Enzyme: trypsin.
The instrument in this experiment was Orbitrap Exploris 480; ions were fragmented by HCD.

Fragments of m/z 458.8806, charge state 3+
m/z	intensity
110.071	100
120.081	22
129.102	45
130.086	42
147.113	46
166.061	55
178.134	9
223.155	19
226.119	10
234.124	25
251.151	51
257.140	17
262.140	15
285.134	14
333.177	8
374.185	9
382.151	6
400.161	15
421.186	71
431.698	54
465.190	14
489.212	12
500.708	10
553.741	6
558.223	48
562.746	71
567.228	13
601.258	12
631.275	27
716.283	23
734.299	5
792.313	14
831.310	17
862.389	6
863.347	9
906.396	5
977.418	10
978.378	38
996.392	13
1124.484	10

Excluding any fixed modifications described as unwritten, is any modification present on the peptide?
Nope.

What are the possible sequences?
IHFDDREEADK
P(correct): 0.99
Close rivals: none found

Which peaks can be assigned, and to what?
110.071 (Imm-H), 562.746 (y9^2), 421.186 (y10^3), 431.698 (y7^2), 251.151 (b2), 147.113 (y1), 129.102 (y1-18), 130.086 (y1-17), 631.275 (y10^2), 120.081 (Imm-F), 223.155 (a2), 257.140 (int HF-28), 262.140 (y2), 400.161 (int HFD), 285.134 (int HF), 489.212 (y8^2), 977.418 (y8), 1124.484 (y9), 374.185 (y6^2), 333.177 (y3), 862.389 (y7), 553.741 (y9-18^2)